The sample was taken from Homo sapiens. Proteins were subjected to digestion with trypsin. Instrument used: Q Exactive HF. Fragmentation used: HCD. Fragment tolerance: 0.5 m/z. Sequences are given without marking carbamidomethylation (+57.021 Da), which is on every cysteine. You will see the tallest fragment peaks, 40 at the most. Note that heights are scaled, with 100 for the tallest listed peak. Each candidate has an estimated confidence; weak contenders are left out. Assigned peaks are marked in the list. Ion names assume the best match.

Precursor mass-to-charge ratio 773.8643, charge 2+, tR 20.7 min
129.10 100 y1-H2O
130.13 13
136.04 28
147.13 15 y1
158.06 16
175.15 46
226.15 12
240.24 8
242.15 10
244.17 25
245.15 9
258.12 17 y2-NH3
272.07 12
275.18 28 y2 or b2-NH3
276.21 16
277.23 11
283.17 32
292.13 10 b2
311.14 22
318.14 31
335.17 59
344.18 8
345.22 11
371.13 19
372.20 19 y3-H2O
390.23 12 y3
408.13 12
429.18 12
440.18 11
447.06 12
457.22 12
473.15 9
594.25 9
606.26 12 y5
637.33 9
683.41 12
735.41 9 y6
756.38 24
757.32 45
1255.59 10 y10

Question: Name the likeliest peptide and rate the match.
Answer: YKEDYIETDDKK (confidence 0.99)

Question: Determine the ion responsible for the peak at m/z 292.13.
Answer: m/z 292.13 is assigned as b2, that is, the first 2 residues (YK), charge 1+.